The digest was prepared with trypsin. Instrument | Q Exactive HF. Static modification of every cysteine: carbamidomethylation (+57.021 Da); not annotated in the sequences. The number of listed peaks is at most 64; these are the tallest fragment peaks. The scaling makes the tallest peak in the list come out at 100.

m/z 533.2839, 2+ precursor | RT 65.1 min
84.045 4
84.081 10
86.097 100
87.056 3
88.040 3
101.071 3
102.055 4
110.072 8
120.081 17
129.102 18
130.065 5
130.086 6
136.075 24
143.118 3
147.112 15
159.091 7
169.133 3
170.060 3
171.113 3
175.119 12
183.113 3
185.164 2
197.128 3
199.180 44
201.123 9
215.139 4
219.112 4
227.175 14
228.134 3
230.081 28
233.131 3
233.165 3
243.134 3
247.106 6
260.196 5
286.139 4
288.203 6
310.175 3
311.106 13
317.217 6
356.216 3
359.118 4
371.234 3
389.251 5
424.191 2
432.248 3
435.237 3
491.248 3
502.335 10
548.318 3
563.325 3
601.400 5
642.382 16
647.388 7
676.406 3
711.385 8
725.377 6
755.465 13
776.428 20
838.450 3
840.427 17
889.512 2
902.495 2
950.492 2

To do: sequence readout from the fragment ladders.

The precursor is at m/z 533.2839, its charge is 2+, and its neutral mass is 1064.553 Da.

The y ladder begins at 19.018 (water plus a proton) and is read from the C-terminus:
y1 147.112: +128.094 = K
y2 260.196: +113.084 = L/I
y3 317.217: +57.021 = G
y4 432.248: +115.031 = D
y6 642.382: +210.134 = a gap, perhaps L/I + P
y7 755.465: +113.083 = L/I
y8 902.495: +147.030 = M(+15.99)
The whole peptide (MH+) lies 163.07 above the last y ion, matching Y

b ions in order from the N-terminus, measured from a proton (1.007):
b2 311.106: +310.099 = a gap, perhaps M(+15.99) + Y
b3 424.191: +113.085 = L/I

Result: YM(+15.99)L[210.134 Da]DGLK, incomplete where a mass is shown. L stands for leucine or isoleucine, which have the same mass.

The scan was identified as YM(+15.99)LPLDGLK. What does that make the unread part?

210.134: PL, 210.137 by calculation
Whole peptide: calculated 1064.558 Da, measured 1064.553.

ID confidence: 99%
Annotated peaks: y1 (147.112), y2 (260.196), y3 (317.217), y4 (432.248), y6 (642.382), y7 (755.465), y8 (902.495), b2 (311.106), b3 (424.191), y1-H2O (129.102), y1-NH3 (130.086), b2-CH4SO (247.106), internal LDG (286.139), Imm-K-NH3 (84.081), Imm-L/I (86.097), Imm-D (88.040), Imm-Y (136.075)
Probable co-eluting peptide: IIEYLLM(+15.99)R, charge 2, m/z 533.80; its peaks: y1 (175.119), b2 (227.175), b3 (356.216), y3 (435.237), y4 (548.318), y5 (711.385), y6 (840.427)